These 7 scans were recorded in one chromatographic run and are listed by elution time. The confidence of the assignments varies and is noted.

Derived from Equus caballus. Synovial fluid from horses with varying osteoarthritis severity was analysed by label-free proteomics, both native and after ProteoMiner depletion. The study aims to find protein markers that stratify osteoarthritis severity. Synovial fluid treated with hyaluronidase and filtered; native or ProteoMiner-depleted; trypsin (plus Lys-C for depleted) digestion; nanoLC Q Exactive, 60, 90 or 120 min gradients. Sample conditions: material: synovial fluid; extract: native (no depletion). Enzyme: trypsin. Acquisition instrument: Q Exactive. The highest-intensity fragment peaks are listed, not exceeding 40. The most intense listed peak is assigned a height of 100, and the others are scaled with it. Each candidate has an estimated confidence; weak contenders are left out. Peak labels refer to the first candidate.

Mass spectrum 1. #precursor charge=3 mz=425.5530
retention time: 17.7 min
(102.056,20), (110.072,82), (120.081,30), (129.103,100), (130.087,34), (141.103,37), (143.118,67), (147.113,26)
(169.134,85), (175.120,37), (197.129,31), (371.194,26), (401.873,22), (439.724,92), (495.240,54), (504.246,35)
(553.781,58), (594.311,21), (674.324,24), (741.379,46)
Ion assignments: 175.120 y1 +R, 594.311 y4 +H(cam)QP, 741.379 y5 +F, 371.194 y5++, 439.724 y6++ +H, 504.246 y7++ +E, 553.781 y8++ +V, 401.873 y9+++ +P, 495.240 y7-H2O++, 141.103 a2, 169.134 PV-CO internal, 197.129 PV internal, 102.056 Imm-E, 110.072 Imm-H, 120.081 Imm-F
Peptide candidates:
1. APVEHFH(cam)QPR	70%
2. something unlisted	30%
Observed mass: 1273.637 Da

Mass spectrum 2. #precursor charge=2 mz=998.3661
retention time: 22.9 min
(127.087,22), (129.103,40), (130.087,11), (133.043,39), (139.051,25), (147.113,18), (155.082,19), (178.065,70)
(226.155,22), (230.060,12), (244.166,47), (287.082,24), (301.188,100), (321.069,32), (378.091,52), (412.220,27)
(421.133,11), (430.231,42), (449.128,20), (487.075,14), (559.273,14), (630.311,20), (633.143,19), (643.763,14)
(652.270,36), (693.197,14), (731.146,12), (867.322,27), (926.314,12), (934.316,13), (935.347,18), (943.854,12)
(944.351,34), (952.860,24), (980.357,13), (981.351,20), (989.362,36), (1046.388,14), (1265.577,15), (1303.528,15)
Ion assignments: none
Peptide candidates: unassigned
Observed mass: 1994.718 Da

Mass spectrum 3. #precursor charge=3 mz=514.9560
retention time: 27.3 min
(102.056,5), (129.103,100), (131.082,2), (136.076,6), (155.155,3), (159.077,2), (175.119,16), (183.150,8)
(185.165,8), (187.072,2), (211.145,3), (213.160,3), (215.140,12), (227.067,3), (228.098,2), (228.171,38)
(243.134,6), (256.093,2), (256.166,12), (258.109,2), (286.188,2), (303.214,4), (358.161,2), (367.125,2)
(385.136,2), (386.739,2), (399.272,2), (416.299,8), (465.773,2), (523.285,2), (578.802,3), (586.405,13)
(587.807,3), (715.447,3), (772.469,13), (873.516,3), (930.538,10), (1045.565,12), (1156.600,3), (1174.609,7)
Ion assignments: 175.119 y1 +R, 303.214 y2 +K, 416.299 y3 +L, 586.405 y5 +AV, 715.447 y6 +E, 772.469 y7 +G, 386.739 y7++, 873.516 y8 +T, 930.538 y9 +G, 465.773 y9++, 1045.565 y10 +D, 523.285 y10++, 1174.609 y11 +E, 587.807 y11++, 256.166 b2 +(cam)-VV, 286.188 y2-NH3, 399.272 y3-NH3, 1156.600 y11-H2O, 578.802 y11-H2O++, 129.103 a1, 228.171 a2, 131.082 GT-CO internal, 159.077 GT internal, 185.165 VI-CO internal, 187.072 GE internal, 213.160 VI internal, 215.140 IE-CO internal, 243.134 IE internal, 258.109 GEA internal, 358.161 IED internal, 102.056 Imm-E
Peptide candidates:
1. (cam)-VVIEDGTGEAVLKR	70%
2. something unlisted	30%
Observed mass: 1541.846 Da

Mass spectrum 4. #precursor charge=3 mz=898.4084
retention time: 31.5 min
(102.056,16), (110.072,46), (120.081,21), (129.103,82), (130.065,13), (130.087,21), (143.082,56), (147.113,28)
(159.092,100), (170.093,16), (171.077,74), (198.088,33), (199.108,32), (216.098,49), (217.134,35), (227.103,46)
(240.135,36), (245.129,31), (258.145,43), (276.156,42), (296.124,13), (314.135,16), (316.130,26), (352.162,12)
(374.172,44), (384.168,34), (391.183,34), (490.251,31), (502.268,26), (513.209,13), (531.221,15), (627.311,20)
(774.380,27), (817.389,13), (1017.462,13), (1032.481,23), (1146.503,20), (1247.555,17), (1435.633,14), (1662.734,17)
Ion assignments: 147.113 y1 +K, 276.156 y2 +E, 391.183 y3 +D, 490.251 y4 +V, 627.311 y5 +H, 774.380 y6 +F, 1017.462 y8 +QD, 1146.503 y9 +E, 1247.555 y10 +T, 1435.633 y12 +ST, 216.098 b2 +(cam)-GT, 531.221 b4 +WE, 1032.481 b8, 129.103 y1-H2O, 130.087 y1-NH3, 258.145 y2-H2O, 198.088 b2-H2O, 384.168 b3-H2O, 513.209 b4-H2O, 199.108 EP-CO internal, 217.134 PF-CO internal, 227.103 EP internal, 245.129 PF internal, 296.124 PES-H2O internal, 314.135 PES internal, 316.130 WE internal, 352.162 HVD internal, 374.172 PFE internal, 502.268 EKPF internal, 102.056 Imm-E, 110.072 Imm-H, 120.081 Imm-F, 159.092 Imm-W
Peptide candidates:
1. (cam)-GTWEKPFEPESTTEQDFHVDEK	70%
2. something unlisted	30%
Observed mass: 2692.203 Da

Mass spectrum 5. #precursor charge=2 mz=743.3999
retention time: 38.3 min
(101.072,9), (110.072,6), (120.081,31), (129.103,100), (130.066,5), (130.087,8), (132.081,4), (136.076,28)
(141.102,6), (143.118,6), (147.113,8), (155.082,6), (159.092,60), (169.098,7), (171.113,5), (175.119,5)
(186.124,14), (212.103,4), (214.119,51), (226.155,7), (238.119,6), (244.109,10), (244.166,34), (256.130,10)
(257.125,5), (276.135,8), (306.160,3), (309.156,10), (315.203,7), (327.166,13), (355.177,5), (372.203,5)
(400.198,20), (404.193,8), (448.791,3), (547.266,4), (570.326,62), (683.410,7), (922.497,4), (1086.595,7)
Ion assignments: 147.113 y1 +K, 244.166 y2 +P, 315.203 y3 +A, 570.326 y6 +PGT, 683.410 y7 +I, 1086.595 y10 +FQQ, 214.119 b2 +(cam)-VG, 400.198 b3 +W, 547.266 b4 +F, 130.087 y1-NH3, 226.155 y2-H2O, 922.497 y9-NH3, 129.103 a1, 186.124 a2, 372.203 a3, 141.102 AP-CO internal, 155.082 PG internal, 169.098 AP internal, 238.119 PGT-H2O internal, 244.109 GW internal, 256.130 PGT internal, 257.125 QQ internal, 276.135 FQ internal, 327.166 PGTA internal, 404.193 FQQ internal, 101.072 Imm-Q, 120.081 Imm-F, 159.092 Imm-W
Peptide candidates:
1. (cam)-VGWFQQIPGTAPK	70%
2. something unlisted	30%
Observed mass: 1484.785 Da

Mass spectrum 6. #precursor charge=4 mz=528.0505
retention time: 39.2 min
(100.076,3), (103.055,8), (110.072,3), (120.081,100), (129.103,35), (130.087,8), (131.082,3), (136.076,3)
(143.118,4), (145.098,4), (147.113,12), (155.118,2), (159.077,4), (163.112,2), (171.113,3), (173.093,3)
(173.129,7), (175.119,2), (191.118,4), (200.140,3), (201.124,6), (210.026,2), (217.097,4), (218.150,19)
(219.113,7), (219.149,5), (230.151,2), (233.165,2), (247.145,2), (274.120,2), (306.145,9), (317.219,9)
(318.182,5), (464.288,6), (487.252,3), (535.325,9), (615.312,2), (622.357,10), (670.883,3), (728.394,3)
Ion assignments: 147.113 y1 +K, 218.150 y2 +A, 317.219 y3 +V, 464.288 y4 +F, 535.325 y5 +A, 622.357 y6 +S, 487.252 b4, 615.312 b5 +Q, 728.394 b6 +L, 670.883 b12++, 129.103 y1-H2O, 130.087 y1-NH3, 200.140 y2-H2O, 201.124 y2-NH3, 131.082 SA-CO internal, 143.118 LG-CO internal, 159.077 SA internal, 171.113 LG internal, 191.118 AF-CO internal, 219.113 AF internal, 219.149 FV-CO internal, 230.151 TK internal, 247.145 FV internal, 306.145 FSA internal, 318.182 AFV internal, 120.081 Imm-F
Peptide candidates:
1. (cam)-ATKEQLKTVLGNFSAFVAK	45%
2. ATK(cam)EQLKTVLGNFSAFVAK	15%
3. ATKE(cam)QLKTVLGNFSAFVAK	15%
4. something unlisted	25%
The fragments leave the site open.
Observed mass: 2108.173 Da

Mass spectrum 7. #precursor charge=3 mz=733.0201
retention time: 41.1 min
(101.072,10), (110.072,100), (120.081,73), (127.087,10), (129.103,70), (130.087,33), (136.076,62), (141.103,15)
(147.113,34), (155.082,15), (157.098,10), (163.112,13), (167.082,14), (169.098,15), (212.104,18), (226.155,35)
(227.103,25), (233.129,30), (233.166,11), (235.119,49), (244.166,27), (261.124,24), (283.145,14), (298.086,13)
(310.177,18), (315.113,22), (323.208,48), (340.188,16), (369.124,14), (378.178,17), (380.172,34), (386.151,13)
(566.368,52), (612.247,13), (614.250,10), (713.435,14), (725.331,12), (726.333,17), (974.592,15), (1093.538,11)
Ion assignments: 147.113 y1 +K, 310.177 y2 +Y, 1093.538 y8, 235.119 b2 +HP, 129.103 y1-H2O, 130.087 y1-NH3, 380.172 b3-H2O, 340.188 PEL internal, 725.331 PYFYGP internal, 110.072 Imm-H, 120.081 Imm-F, 136.076 Imm-Y
Peptide candidates:
1. HPYFYGPELLFH(cam)AEEYK	25%
2. HPYFYGPELLFHAE(cam)EYK	5%
3. HPYFYGPELLFHAEE(cam)YK	5%
4. something unlisted	65%
The fragments leave the site open.
Observed mass: 2196.038 Da